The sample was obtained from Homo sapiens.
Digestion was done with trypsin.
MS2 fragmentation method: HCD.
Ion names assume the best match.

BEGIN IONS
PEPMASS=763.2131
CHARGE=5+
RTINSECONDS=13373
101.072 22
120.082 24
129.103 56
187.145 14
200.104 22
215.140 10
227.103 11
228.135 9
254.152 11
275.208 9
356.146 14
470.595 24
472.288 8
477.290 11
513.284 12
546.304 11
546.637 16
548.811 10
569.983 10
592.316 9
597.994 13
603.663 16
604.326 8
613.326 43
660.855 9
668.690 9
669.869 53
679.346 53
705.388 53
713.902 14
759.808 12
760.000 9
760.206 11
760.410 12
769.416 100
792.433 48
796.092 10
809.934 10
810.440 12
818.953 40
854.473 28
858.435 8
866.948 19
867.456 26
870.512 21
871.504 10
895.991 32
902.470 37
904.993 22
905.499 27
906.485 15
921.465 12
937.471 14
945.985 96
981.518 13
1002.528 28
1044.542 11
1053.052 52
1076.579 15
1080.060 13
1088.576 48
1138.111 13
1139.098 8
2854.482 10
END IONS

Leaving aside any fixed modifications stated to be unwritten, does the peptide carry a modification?
Modifications to report: none.

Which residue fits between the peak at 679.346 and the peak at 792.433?
Subtraction gives 113.087, which matches the residue mass of leucine or isoleucine (L/I) (113.084).

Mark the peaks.
275.208	y2
477.290	y4
592.316	y5
679.346	y6
792.433	y7
1076.579	y10
809.934	y15++
866.948	y16++
902.470	y17++
945.985	y18++
1002.528	y19++
668.690	y19+++
1053.052	y20++
1088.576	y21++
1138.111	y22++
981.518	y28+++
472.288	b4
870.512	b8
548.811	b10++
613.326	b11++
669.869	b12++
705.388	b13++
470.595	b13+++
769.416	b14++
513.284	b14+++
818.953	b15++
546.304	b15+++
854.473	b16++
569.983	b16+++
904.993	b17++
603.663	b17+++
129.103	y1-H2O
858.435	y16-NH3++
937.471	y18-NH3++
1044.542	y20-NH3++
1080.060	y21-NH3++
228.135	b4-NH3++
604.326	b11-H2O++
660.855	b12-H2O++
760.410	b14-H2O++
810.440	b15-NH3++
895.991	b17-H2O++
759.808	prec-NH3^5
187.145	int TI-CO
200.104	int AQ
215.140	int TI
227.103	int PE
356.146	int PEE
101.072	Q immonium
546.637	b15+++ isotope
867.456	y16++ isotope
905.499	b17++ isotope

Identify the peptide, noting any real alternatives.
KQSKPVTTPEEIAQVATISANGDKEIGNIISDAMKK
Estimated confidence: very high, 99%

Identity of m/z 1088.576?
The annotation at m/z 1088.576 is y21++, which stands for the last 21 residues (ATISANGDKEIGNIISDAMKK), charge 2+.

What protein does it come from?
60 kDa heat shock protein, mitochondrial (HSPD1, P10809), residues 157 to 192.